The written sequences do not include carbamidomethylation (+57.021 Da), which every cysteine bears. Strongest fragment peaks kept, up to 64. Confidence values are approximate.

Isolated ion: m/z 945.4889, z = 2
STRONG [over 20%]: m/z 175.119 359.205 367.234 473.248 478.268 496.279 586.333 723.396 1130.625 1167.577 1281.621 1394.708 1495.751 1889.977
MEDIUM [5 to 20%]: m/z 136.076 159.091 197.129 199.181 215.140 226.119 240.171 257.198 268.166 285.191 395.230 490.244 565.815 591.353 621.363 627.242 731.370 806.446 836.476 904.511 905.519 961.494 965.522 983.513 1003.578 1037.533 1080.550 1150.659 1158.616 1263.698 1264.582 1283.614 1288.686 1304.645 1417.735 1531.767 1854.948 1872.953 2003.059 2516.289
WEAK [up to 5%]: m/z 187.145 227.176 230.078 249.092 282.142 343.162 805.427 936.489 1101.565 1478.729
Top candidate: (-17.03)-QGLITINSDELHINPSR (prob. 99%)
Chemical formula: C81H132N24O28 | Calculated mass: 1888.9643 Da | Precursor error: -0.6 ppm | Explained intensity: 66% | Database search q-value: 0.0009 | Species: Enterobacter cloacae
Ion assignments:
- y(1), 175.119
- internal IT-CO, 187.145
- internal IT-H2O, 197.129
- internal LI-CO, 199.181
- internal IT, 215.140
- internal LI, 227.176
- b(3), 282.142
- y(3), 359.205
- a(4), 367.234
- b(4), 395.230
- y(4), 473.248
- b(5)-H2O, 478.268
- b(5), 496.279
- y(5), 586.333
- b(6)-H2O, 591.353
- y(7), 836.476
- p-H2O++, 936.489
- y(8), 965.522
- y(9), 1080.550
- y(11)-NH3, 1264.582
- y(11), 1281.621
- b(12), 1304.645
- y(12), 1394.708
- b(13), 1417.735
- y(13)-NH3, 1478.729
- y(13), 1495.751
- b(14), 1531.767
- p, 1889.977

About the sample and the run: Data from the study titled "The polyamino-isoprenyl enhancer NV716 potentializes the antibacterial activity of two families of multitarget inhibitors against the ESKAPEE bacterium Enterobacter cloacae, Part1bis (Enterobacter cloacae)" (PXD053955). Sample from Enterobacter cloacae. Recorded for this sample: strain: ATCC 23355; material: cell lysate; extract: streptavidin enrichment of click-labelled proteins. The sample was digested using trypsin. MS instrument: Q Exactive Plus. Where isotope peaks gave a fragment's charge, it was converted to its singly charged m/z.